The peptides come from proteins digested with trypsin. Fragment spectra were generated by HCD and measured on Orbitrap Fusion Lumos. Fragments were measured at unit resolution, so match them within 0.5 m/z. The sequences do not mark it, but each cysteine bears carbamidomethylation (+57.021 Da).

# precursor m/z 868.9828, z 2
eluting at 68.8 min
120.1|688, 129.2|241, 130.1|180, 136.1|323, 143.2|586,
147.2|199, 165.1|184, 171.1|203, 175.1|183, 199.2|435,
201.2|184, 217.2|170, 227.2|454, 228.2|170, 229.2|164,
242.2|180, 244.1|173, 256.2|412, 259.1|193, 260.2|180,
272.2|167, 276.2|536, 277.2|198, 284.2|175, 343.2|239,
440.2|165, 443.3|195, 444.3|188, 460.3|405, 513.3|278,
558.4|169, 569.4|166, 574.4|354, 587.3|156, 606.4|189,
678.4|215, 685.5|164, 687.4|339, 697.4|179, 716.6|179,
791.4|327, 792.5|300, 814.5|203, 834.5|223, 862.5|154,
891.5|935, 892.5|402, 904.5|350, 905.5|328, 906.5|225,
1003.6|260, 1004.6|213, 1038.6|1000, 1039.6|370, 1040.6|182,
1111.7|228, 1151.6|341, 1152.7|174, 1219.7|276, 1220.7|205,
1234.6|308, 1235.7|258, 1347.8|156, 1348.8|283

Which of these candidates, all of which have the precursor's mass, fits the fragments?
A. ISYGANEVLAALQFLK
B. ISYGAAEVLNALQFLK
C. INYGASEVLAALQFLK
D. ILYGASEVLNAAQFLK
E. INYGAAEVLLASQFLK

Candidate D.

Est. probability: 0.99
What each peak is: 147.2: y1+; 260.2: y2+; 606.4: y5+; 791.4: y7+; 904.5: y8+; 1003.6: y9+; 1219.7: y11+; 1347.8: y13+; 227.2: b2+; 129.2: y1-H2O+; 242.2: y2-H2O+; 587.3: b6-H2O+; 199.2: a2+; 120.1: F immonium; 136.1: Y immonium; 1004.6: y9+ isotope; 1220.7: y11+ isotope